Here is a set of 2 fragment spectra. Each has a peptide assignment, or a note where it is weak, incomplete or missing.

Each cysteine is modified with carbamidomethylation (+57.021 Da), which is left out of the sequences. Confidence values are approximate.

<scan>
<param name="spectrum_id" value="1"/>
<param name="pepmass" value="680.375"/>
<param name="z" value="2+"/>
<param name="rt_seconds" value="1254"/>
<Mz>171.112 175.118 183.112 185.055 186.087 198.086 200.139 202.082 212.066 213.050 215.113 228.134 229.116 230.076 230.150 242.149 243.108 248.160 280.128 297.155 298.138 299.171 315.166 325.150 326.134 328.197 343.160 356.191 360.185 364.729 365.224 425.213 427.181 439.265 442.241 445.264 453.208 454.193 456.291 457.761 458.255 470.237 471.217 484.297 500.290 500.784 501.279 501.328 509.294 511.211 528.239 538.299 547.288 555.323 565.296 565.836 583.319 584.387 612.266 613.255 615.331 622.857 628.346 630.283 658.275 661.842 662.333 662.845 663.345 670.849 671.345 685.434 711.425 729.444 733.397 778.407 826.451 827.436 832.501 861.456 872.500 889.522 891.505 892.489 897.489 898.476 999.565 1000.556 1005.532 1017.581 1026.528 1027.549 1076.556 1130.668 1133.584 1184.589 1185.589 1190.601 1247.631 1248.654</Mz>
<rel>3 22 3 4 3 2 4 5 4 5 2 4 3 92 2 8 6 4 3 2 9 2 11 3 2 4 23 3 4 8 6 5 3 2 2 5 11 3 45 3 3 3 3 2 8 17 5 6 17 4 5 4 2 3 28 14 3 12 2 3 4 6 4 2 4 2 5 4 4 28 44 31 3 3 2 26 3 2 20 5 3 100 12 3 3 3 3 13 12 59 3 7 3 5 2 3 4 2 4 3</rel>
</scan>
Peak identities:
175.118,y1 +R
456.291,y4 +PAI
584.387,y5 +K
685.434,y6 +T
832.501,y7 +F
889.522,y8 +G
445.264,y8++
1017.581,y9 +Q
509.294,y9++
1130.668,y10 +I
565.836,y10++
622.857,y11++ +N
230.076,b2 +DN
343.160,b3 +I
471.217,b4 +Q
528.239,b5 +G
439.265,y4-NH3
872.500,y8-NH3
999.565,y9-H2O
1000.556,y9-NH3
500.290,y9-H2O++
500.784,y9-NH3++
212.066,b2-H2O
213.050,b2-NH3
325.150,b3-H2O
326.134,b3-NH3
453.208,b4-H2O
454.193,b4-NH3
511.211,b5-NH3
658.275,b6-NH3
202.082,a2
315.166,a3
186.087,QG internal
200.139,NI-CO internal
228.134,NI internal
230.150,TK internal
242.149,IQ internal
299.171,IQG internal
356.191,NIQ internal
Ranking: {"DNIQGFTKPAIR": "75%"}

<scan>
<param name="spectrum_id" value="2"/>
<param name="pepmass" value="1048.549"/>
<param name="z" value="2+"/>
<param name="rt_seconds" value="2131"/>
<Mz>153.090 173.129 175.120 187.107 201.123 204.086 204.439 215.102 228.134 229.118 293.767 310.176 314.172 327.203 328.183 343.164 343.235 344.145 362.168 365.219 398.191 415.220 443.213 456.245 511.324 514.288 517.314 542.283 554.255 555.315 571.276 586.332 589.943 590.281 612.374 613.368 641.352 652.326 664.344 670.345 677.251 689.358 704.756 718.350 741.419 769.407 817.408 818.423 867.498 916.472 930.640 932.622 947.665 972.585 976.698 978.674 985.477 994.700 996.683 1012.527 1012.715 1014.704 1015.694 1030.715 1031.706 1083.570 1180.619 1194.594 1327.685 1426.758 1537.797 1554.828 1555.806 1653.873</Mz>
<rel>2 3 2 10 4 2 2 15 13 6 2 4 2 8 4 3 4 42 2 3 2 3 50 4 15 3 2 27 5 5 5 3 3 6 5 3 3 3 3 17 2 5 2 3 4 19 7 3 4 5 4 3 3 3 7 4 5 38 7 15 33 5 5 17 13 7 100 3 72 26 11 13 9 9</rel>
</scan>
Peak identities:
343.235,y3 +PVK
511.324,y5 +PA
612.374,y6 +T
741.419,y7 +E
1012.527,y10 +PSS
1083.570,y11 +A
1180.619,y12 +P
1327.685,y13 +F
664.344,y13++
1426.758,y14 +V
1554.828,y15 +Q
1653.873,y16 +V
215.102,b2 +DV
344.145,b3 +E
443.213,b4 +V
542.283,b5 +V
670.345,b6 +Q
769.407,b7 +V
916.472,b8 +F
1537.797,y15-NH3
652.326,b6-H2O
187.107,a2
415.220,a4
514.288,a5
201.123,VE-CO internal
228.134,VQ internal
229.118,VE internal
310.176,VEV-H2O internal
327.203,VVQ internal
328.183,VEV internal
365.219,PAPV internal
456.245,EVVQ internal
Ranking: {"DVEVVQVFPAPSSETPAPVK": "75%"}

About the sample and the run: Organism(s): Nicotiana benthamiana. Experimental condition: material: leaf. Proteins were subjected to digestion with trypsin. Spectra from Q Exactive, fragmentation method HCD.